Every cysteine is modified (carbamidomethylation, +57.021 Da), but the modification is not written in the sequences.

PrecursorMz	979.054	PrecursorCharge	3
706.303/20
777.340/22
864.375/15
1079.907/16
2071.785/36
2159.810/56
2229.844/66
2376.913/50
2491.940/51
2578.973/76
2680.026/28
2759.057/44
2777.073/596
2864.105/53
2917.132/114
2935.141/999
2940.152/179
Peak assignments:
2071.79 y17
1079.91 y18 2+
2229.84 y19
2376.91 y20
2491.94 y21
2578.97 y22
2680.03 y23
2777.07 y24
2864.11 y25
706.30 b7
777.34 b8
864.38 b9
2759.06 y24-H2O
2935.14 precursor
Peptide call: ASPTSDFASPTYDLISSGCCQDETCK + a potassium ion in place of a proton (+37.956 Da) (site open)
Match confidence: 0.40

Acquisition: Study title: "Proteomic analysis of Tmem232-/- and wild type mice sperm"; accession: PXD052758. The biological source of the sample is Mus musculus. The digesting enzyme was trypsin. MS instrument: timsTOF Pro. Multiply charged fragments may be listed at their singly charged m/z, since the data were charge-deconvoluted.